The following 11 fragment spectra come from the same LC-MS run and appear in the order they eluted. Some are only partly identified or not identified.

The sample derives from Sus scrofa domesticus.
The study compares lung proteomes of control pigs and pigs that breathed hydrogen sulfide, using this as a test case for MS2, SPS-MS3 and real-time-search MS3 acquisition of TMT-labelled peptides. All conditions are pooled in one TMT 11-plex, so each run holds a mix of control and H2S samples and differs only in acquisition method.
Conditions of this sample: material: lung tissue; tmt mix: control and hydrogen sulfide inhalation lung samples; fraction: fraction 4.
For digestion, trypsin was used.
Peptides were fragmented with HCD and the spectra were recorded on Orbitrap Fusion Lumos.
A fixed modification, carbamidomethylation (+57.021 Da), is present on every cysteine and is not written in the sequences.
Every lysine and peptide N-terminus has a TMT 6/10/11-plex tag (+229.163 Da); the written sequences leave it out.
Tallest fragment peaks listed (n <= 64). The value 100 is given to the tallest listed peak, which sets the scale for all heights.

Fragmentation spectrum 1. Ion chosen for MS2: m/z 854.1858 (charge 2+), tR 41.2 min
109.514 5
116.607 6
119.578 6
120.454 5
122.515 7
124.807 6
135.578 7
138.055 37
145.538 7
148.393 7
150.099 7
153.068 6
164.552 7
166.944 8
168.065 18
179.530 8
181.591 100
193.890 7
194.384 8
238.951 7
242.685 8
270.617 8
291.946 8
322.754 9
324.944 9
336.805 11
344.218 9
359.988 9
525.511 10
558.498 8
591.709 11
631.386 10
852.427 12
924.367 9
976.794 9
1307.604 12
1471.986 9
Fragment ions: none made
Putative peptide: no reliable match

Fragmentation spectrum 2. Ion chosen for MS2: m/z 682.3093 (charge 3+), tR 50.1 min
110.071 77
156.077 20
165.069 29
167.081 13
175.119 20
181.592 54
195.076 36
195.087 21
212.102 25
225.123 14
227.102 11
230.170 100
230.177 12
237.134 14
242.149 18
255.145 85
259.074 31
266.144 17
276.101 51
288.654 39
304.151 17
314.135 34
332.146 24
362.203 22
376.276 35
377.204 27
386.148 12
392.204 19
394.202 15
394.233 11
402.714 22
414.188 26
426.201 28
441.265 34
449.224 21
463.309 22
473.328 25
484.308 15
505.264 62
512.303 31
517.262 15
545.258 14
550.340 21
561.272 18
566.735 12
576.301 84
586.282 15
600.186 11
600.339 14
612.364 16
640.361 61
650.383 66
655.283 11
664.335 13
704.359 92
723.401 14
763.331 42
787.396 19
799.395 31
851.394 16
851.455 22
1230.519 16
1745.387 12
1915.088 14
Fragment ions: none made
Putative peptide: no reliable match

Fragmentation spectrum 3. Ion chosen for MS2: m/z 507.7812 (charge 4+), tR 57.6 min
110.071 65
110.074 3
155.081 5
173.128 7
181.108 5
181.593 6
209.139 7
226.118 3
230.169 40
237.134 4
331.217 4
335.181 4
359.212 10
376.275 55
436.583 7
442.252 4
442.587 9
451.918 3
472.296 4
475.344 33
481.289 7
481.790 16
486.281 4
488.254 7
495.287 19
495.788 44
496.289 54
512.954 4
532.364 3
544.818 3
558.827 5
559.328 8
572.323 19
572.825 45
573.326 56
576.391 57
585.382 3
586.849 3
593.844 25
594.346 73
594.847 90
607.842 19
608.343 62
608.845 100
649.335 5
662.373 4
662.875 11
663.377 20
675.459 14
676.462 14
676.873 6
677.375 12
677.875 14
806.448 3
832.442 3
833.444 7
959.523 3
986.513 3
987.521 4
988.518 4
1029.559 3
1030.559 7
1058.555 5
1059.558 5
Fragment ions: none made
Putative peptide: unassigned

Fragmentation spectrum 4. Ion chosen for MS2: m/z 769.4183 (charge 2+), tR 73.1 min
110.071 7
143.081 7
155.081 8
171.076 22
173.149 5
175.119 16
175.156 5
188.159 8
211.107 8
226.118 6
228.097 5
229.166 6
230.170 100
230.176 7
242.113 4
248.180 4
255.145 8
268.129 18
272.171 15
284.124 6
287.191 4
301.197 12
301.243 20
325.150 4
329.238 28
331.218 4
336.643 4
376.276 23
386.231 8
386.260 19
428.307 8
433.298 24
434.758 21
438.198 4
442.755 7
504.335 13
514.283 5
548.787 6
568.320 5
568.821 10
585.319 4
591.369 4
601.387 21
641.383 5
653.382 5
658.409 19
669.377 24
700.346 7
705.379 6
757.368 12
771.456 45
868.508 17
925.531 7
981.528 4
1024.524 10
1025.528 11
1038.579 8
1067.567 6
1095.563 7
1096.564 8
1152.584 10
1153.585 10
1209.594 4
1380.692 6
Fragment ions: none made
Putative peptide: not identified

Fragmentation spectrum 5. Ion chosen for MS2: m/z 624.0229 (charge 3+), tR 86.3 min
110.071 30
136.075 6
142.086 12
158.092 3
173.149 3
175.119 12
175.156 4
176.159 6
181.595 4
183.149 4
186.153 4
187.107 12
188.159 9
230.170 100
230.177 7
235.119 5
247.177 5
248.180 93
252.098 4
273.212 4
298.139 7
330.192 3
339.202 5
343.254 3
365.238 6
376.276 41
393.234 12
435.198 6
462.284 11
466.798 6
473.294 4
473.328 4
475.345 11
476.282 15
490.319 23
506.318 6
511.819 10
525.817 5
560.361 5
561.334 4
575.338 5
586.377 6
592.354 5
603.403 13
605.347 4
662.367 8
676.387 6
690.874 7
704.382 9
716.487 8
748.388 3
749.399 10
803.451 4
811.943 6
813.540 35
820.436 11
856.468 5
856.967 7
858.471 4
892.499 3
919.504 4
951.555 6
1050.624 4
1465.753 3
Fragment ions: none made
Putative peptide: unknown

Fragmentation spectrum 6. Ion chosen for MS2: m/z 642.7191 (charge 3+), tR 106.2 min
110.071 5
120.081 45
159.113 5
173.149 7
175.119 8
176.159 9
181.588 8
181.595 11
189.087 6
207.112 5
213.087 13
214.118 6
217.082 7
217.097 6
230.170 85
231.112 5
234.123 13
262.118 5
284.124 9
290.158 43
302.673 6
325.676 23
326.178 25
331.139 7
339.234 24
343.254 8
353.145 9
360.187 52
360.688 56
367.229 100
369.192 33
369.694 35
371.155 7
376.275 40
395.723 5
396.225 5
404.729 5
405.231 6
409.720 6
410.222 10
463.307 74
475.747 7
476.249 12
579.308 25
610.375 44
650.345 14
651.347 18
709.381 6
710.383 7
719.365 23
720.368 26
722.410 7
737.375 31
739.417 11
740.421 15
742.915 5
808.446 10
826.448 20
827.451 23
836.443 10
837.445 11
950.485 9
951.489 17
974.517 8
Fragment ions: none made
Putative peptide: unassigned
Some peaks fit a peptide that may have been co-isolated: HPDASVNFSEFSK (3+, m/z 641.67): 376.275 y1, 463.307 y2, 579.308 b3, 610.375 y3, 650.345 b4, 737.375 b5, 739.417 y4, 826.448 y5, 836.443 b6, 950.485 b7

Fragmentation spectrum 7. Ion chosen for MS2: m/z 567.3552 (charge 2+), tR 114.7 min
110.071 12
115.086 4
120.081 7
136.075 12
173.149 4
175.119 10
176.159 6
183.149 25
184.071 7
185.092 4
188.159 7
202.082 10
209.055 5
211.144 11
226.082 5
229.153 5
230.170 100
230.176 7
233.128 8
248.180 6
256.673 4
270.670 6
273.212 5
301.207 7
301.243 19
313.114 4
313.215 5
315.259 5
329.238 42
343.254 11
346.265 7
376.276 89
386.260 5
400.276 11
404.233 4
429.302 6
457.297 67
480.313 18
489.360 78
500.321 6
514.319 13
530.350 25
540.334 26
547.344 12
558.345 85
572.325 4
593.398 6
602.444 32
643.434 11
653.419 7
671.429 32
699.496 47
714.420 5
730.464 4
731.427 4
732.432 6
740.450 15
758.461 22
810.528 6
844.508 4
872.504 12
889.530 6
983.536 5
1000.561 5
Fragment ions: 376.276 y1, 329.238 b1, 386.260 b2, 457.297 b3, 514.319 b4, 731.427 y5-NH3, 301.243 a1, 429.302 a3, 120.081 F immonium, 230.170 cleaved tag
Putative peptide: VGAGFPK
Chance of being right: 45%
Probable second peptide in the scan: VQTLSNQPLLK (3+, m/z 567.02): 489.360 y2, 558.345 b3, 602.444 y3, 671.429 b4, 699.496 y4, 758.461 b5, 872.504 b6, 1000.561 b7

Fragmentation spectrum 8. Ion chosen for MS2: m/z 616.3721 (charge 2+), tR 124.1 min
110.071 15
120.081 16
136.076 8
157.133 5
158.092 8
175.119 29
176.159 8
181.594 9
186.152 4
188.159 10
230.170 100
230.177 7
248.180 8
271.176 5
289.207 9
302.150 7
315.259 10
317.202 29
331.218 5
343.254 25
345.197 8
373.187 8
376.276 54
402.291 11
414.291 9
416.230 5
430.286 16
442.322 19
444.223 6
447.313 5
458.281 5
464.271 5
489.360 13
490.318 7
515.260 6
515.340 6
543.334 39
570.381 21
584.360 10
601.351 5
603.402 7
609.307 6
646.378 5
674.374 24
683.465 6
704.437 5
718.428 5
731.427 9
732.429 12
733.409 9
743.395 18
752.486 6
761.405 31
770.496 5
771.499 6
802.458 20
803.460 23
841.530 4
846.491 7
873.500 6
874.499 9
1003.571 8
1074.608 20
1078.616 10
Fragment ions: 175.119 y1, 317.202 b1, 430.286 b2, 584.360 b4, 731.427 b5, 802.458 b6, 873.500 b7, 158.092 y1-NH3, 271.176 y2-NH3, 289.207 a1, 402.291 a2, 302.150 internal PGF, 373.187 internal PGFA, 444.223 internal PGFAA, 515.260 internal PGFAAA, 120.081 F immonium, 230.170 cleaved tag
Putative peptide: SLPGFAAALR
Chance of being right: 95%
Cleavages seen: 7 of 9
Probable second peptide in the scan: LAEMSLEQDNIK (3+, m/z 617.01): 376.276 y1, 414.291 b2, 489.360 y2, 543.334 b3, 603.402 y3, 674.374 b4, 718.428 y4, 761.405 b5, 846.491 y5

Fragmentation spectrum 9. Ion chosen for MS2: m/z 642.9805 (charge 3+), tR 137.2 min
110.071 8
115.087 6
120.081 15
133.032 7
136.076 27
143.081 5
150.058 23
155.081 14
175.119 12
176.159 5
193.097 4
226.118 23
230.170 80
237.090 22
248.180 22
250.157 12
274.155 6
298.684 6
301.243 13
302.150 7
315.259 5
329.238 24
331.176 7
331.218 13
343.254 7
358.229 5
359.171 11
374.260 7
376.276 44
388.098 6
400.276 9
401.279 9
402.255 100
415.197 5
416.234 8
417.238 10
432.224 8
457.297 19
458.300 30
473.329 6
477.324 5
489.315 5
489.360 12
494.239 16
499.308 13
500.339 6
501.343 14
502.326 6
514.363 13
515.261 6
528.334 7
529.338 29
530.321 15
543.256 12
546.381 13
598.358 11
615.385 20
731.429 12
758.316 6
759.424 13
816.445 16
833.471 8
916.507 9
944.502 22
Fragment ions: none made
Putative peptide: not identified

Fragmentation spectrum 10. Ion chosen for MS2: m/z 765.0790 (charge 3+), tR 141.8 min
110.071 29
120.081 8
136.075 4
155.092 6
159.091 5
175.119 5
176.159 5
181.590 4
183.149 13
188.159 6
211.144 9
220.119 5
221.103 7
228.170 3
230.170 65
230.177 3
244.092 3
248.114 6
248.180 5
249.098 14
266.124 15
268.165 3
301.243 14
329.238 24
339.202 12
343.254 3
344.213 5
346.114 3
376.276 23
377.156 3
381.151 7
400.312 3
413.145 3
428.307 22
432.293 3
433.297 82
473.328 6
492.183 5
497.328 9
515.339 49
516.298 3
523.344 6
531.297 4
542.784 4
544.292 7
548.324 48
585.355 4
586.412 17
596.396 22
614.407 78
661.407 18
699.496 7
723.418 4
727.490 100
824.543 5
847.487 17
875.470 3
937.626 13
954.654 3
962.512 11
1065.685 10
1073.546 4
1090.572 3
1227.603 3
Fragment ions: none made
Putative peptide: none found

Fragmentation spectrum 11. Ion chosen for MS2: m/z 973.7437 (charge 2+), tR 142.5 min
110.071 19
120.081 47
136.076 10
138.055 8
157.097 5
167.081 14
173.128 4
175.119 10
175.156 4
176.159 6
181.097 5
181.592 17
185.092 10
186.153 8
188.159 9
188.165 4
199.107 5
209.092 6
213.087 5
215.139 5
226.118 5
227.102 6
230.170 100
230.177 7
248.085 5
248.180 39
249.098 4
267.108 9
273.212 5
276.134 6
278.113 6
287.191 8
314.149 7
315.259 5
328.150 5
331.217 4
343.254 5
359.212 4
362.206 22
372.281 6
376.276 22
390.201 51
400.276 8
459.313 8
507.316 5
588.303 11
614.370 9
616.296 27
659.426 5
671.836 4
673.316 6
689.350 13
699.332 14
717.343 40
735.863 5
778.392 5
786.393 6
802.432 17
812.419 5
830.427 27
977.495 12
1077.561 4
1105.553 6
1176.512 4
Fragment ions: none made
Putative peptide: unassigned